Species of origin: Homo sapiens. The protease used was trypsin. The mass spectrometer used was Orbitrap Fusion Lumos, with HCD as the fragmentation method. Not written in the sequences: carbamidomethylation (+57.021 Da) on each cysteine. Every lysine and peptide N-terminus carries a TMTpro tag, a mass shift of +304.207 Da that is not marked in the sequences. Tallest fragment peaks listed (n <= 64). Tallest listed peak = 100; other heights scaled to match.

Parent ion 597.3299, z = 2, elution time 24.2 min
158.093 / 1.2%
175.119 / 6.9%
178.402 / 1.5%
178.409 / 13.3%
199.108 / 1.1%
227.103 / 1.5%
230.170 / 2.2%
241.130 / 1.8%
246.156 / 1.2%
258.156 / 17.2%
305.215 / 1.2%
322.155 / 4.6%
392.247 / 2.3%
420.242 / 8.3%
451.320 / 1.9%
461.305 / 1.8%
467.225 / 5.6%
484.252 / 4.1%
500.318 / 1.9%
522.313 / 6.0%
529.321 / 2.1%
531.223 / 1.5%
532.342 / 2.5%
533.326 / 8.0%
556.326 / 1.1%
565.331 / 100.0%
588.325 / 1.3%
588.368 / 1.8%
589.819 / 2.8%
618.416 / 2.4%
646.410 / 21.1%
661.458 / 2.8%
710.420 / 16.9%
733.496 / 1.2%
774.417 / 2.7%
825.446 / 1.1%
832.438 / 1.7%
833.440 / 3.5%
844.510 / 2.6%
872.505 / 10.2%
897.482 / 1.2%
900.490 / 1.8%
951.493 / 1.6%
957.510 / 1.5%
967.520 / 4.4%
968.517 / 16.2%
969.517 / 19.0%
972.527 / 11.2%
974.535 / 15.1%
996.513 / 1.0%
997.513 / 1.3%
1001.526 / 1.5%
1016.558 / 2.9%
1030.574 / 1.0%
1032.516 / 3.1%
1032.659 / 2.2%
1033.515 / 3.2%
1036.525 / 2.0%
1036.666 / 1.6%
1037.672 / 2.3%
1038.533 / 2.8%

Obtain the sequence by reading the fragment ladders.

The neutral mass is 1192.645 Da for the 2+ precursor at m/z 597.3299.

Stepping through the y ions from the C-terminus, beginning from water plus a proton (19.018):
y1 175.119: +156.101 = R
y2 322.155: +147.036 = M(+15.99)
y(n) 774.417: +452.262 = a gap, not read here
MH+ exceeds the last y ion by 419.24, corresponding to D with the terminal +304.21

The b series goes from the N-terminus, and its starting value is a proton (1.007):
b1 420.242: +419.235 = D with the terminal +304.21
b2 533.326: +113.084 = L/I
b3 646.410: +113.084 = L/I
b5 872.505: +226.095 = a gap that could be E + P
Remainder from the last b ion to MH+ minus water: 303.14 = a gap that could be M(+15.99) + R

That gives DLL[226.095]M[Oxidation]R; these steps do not settle the rest. Read L as L or I.

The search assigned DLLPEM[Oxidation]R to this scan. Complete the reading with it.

226.095 = PE (calculated 226.095)
Peptide mass: 1192.645 Da (calculated).

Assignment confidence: confident
Fragment annotation: 158.093 -> y1-NH3, 175.119 -> y1, 258.156 -> y2-CH4SO, 305.215 -> cleaved tag, 322.155 -> y2, 392.247 -> a1, 420.242 -> b1, 484.252 -> y4-CH4SO, 531.223 -> y4-NH3, 533.326 -> b2, 565.331 -> prec-CH4SO 2+, 588.325 -> prec-H2O 2+, 618.416 -> a3, 646.410 -> b3, 710.420 -> y6-CH4SO, 774.417 -> y6, 844.510 -> a5, 872.505 -> b5, 1001.526 -> b6-H2O